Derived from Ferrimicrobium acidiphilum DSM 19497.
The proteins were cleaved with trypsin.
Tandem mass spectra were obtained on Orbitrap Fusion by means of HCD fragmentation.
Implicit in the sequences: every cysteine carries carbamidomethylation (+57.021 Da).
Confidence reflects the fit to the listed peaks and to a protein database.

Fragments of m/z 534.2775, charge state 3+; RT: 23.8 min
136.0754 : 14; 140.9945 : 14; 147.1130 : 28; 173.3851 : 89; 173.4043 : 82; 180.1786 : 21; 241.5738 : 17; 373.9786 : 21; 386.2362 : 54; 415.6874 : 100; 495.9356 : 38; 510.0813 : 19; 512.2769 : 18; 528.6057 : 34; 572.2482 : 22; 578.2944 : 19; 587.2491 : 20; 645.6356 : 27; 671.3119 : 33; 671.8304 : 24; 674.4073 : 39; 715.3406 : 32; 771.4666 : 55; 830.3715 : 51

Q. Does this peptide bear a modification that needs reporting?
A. None to report.

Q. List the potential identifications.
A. DEREGKDPTDVVLK, 99%

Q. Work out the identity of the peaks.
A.
147.1130,y1
674.4073,y6
771.4666,y7
386.2362,y7++
495.9356,y13+++
587.2491,b5
715.3406,b6
830.3715,b7
415.6874,b7++
572.2482,b10++
671.3119,b12++
528.6057,precursor-NH3+++
512.2769,internal PTDVV